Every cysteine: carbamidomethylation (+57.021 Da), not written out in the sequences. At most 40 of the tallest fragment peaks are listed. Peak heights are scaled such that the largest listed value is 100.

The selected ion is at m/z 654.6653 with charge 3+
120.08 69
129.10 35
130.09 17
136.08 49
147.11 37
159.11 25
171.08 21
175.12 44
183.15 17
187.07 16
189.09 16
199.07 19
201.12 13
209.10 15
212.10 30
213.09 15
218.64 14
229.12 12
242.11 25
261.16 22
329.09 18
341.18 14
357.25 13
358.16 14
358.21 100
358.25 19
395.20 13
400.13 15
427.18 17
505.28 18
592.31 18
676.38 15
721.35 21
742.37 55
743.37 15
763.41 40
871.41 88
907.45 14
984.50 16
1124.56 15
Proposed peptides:
- IREDLDELASVESFPNK [almost certain]
Modified residues: none; Molecular formula: C85H136N22O31; Theoretical neutral mass: 1960.9742 Da; Error: -0.1 ppm; Intensity explained: 58%; Bond coverage: 10 of 16; Protein's organism: Proteus mirabilis; Precursor neutral mass: 1960.974 Da; Residues whose order the peaks leave open: I1-D6, S10-V11
Assigned peaks: 358.21 (y3) | 871.41 (b7) | 120.08 (immonium F) | 742.37 (b6) | 147.11 (y1) | 129.10 (y1-H2O) | 212.10 (internal PN) | 261.16 (y2) | 721.35 (y6) | 505.28 (y4) | 592.31 (y5) | 130.09 (y1-NH3) | 984.50 (b8) | 1124.56 (b10-H2O) | 907.45 (y8) | 358.16 (internal EDL) | 341.18 (y3-NH3) | 201.12 (internal DL-CO) | 229.12 (internal DL)

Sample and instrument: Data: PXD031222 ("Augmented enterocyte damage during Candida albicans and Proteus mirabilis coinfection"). Species listed for the study: Candida albicans and Proteus mirabilis HI4320. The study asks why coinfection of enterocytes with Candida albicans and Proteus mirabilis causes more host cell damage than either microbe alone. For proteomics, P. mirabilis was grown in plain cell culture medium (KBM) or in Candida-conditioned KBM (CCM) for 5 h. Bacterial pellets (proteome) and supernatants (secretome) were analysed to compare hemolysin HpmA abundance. enzyme=trypsin. Which instrument? Q Exactive HF.